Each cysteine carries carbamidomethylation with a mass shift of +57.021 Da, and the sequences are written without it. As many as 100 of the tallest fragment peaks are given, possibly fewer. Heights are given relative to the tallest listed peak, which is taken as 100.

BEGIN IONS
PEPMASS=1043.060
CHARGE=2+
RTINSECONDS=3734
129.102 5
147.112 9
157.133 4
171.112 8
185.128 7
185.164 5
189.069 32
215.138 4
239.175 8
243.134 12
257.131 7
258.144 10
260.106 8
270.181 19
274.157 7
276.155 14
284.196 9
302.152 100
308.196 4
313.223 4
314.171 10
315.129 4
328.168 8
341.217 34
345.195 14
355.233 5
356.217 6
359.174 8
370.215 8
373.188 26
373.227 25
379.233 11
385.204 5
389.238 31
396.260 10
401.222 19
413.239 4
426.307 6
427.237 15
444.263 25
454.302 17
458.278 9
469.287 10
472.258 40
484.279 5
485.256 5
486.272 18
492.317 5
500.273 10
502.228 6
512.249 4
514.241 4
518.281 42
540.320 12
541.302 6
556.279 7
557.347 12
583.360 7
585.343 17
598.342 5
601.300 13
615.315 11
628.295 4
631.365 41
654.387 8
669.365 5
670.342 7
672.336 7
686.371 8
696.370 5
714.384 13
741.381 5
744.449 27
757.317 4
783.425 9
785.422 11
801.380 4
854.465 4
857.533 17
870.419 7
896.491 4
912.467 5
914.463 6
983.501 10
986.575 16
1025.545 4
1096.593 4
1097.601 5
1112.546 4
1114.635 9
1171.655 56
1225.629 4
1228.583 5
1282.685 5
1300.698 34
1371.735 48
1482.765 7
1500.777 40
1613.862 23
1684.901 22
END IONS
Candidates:
#1 MGLVALEAEGQELLLELEK | high, 99%
Modifications: none; Chemical formula: C92H157N21O31S; Matched intensity: 71%; Source protein: Disintegrin and metalloproteinase domain-containing protein 33 (ADAM33, Q9BZ11); Protein positions: 65-83
Assigned peaks: b3+ (302.152) | y10+ (1171.655) | y12+ (1371.735) | y4+ (518.281) | y5+ (631.365) | b5+ (472.258) | y13+ (1500.777) | int GLVA (341.217) | y11+ (1300.698) | b2+ (189.069) | y3+ (389.238) | y6+ (744.449) | a5+ (444.263) | a4+ (373.227) | y14+ (1613.862) | y15+ (1684.901) | int GLV (270.181) | b4+ (401.222) | b6+ (585.343) | y7+ (857.533) | y8+ (986.575) | y2+ (276.155) | b7+ (714.384) | int LE (243.134) | a6+ (557.347) | b8+ (785.422) | y2-H2O+ (258.144) | int ALE (314.171) | y4-H2O+ (500.273) | y1+ (147.112) | y9+ (1114.635) | int LVA (284.196) | y12++ (686.371) | int GL (171.112) | y13-H2O+ (1482.765) | int AL (185.128) | a3+ (274.157) | b9+ (914.463) | int ELL (356.217) | y9-NH3+ (1097.601) | b12+ (1228.583) | y1-H2O+ (129.102) | int LELE (485.256) | int QELL (484.279) | y11-H2O+ (1282.685) | b7-H2O+ (696.370) | int AL-CO (157.133) | int VALE (413.239) | int LE-CO (215.138) | int EGQ (315.129)

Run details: The material is from Homo sapiens. Peptides were fragmented with HCD.